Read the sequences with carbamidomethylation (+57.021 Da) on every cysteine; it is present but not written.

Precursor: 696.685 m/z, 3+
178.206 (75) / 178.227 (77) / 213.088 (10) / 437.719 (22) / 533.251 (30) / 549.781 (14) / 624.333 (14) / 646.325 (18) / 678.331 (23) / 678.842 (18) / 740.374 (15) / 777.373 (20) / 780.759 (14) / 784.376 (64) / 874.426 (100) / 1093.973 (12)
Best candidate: QAMK[GG]AILTDQPMICTPR, probability 90%
Calculated mass: 2087.0326 Da; Bonds covered: 4 of 16; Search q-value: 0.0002; From protein: Retinol dehydrogenase 10 (RDH10, Q8IZV5); Residues: 275-291
Peak labels: 437.72 [y7^2+], 533.25 [y4], 646.33 [y5], 740.37 [b6-NH3], 777.37 [y6], 874.43 [y7]

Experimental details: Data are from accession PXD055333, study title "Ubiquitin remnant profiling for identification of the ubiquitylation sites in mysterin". Organism(s): Homo sapiens. The study maps ubiquitylation sites in the ubiquitin ligase mysterin by ubiquitin remnant (K-ε-GG) profiling. HEK293T cells transiently expressed FLAG-tagged wild-type mysterin or its RING finger, RZ finger, ATPase, or combined mutants, or an empty mock control, each in duplicate. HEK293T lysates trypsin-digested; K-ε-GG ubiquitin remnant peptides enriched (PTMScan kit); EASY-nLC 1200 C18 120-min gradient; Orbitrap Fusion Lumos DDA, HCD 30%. Recorded for this sample: strain: HEK293T; material: cells; genotype: mysterin ATPase mutant (K2426A/K2775A) overexpression; extract: K-ε-GG ubiquitin remnant peptide enrichment. Peptides were produced with trypsin as the protease. The measurements used Orbitrap Fusion Lumos as the mass spectrometer and HCD for fragmentation.